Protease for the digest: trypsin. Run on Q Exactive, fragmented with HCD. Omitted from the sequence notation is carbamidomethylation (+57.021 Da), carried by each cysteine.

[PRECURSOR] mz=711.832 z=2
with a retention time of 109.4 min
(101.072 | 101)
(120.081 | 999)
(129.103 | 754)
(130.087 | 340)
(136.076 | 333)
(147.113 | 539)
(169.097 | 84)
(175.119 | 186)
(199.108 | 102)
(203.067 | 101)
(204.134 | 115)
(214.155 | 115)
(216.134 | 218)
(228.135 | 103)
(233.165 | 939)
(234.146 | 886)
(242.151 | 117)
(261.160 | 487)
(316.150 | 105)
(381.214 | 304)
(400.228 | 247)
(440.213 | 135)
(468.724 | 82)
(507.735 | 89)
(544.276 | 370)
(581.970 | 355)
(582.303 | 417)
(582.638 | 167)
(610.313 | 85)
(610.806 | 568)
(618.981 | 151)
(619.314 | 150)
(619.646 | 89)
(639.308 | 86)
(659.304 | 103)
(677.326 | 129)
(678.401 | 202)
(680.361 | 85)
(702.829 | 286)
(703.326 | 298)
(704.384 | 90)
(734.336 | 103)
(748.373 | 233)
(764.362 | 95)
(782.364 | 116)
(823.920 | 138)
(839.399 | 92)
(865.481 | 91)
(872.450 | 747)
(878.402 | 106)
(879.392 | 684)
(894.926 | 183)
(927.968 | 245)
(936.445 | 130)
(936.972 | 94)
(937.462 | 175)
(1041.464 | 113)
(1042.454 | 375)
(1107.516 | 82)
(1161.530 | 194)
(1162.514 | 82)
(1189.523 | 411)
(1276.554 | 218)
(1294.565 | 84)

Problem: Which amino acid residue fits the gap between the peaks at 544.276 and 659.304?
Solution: Measured gap 115.028 versus residue mass 115.027: a match to asparagine (N) with deamidation.

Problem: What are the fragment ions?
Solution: 147.11 y1+ +K, 234.15 y2+ +S, 381.21 y3+ +F, 544.28 y4+ +Y, 659.30 y5+ +N(deam), 1107.52 y8+ +YRE, 610.81 y9++ +L, 203.07 b2+ +SD, 316.15 b3+ +L, 764.36 b6+ +YRE, 879.39 b7+ +N(deam), 1042.45 b8+ +Y, 1189.52 b9+ +F, 1276.55 b10+ +S, 129.10 y1-H2O+, 130.09 y1-NH3+, 216.13 y2-H2O+, 1161.53 a9+, 702.83 precursor-H2O++, 703.33 precursor-NH3++, 120.08 imm F, 136.08 imm Y

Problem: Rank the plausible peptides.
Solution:
1. SDLYREN(deam)YFSK, 99%